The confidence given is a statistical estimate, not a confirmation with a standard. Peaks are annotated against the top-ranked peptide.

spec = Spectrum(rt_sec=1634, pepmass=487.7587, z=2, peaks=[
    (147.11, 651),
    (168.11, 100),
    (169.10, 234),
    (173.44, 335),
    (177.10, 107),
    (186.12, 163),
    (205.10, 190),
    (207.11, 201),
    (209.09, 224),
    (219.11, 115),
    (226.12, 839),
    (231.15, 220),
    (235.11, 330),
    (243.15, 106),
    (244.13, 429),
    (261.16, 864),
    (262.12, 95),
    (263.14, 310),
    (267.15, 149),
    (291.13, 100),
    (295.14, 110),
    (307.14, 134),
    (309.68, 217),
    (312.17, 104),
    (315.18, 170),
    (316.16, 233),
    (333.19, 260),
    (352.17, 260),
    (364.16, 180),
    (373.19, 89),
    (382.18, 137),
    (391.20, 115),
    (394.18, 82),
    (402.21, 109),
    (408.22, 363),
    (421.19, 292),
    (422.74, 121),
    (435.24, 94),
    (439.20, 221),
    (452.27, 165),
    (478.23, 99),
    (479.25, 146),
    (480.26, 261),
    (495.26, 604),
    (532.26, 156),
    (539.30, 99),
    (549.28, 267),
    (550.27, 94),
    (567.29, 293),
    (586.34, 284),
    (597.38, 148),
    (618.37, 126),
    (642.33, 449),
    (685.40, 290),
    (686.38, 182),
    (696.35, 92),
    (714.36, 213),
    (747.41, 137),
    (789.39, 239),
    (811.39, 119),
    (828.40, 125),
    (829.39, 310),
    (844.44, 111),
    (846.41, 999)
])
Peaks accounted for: y(1) +K at 147.11, y(2) +N at 261.16, y(3) +F at 408.22, y(4) +S at 495.26, y(5) +F at 642.33, y(6) +F at 789.39, y(7) +G at 846.41, b(2) +KG at 186.12, b(3) +F at 333.19, b(4) +F at 480.26, b(5) +S at 567.29, b(6) +F at 714.36, b(7) +N at 828.40, y(2)-H2O at 243.15, y(2)-NH3 at 244.13, y(3)-NH3 at 391.20, y(4)-NH3 at 478.23, y(7)-NH3 at 829.39, b(2)-H2O at 168.11, b(2)-NH3 at 169.10, b(3)-H2O at 315.18, b(3)-NH3 at 316.16, b(5)-H2O at 549.28, b(5)-NH3 at 550.27, b(6)-H2O at 696.35, a(4) at 452.27, a(5) at 539.30, prec-NH3++ at 479.25, int. GF-CO at 177.10, int. GF at 205.10, int. FS-CO at 207.11, int. FS at 235.11, int. FN at 262.12, int. FF-CO at 267.15, int. FF at 295.14, int. GFF at 352.17, int. FFS-H2O at 364.16, int. FFS at 382.18, int. GFFS at 439.20
Matches:
1. KGFFSFNK (firm)
Molecular formula: C48H67N11O11
Calculated mass: 973.5022 Da
Precursor mass error: +0.7 ppm
Bonds covered: 7 of 7
Protein: Cell shape-determining protein MreB (mreB2, Q18B05)
Position in protein: 10-17
Species: Clostridioides difficile
Observed mass: 973.503 Da
Order not fixed by the main ion series: none

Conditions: Sample species: Clostridioides difficile 630. Conditions of this sample: strain: 630; material: cell lysate; extract: RNA-bait pull-down eluate (streptavidin beads). Proteins were cut into peptides with trypsin. MS/MS on Orbitrap Fusion, fragmentation by HCD.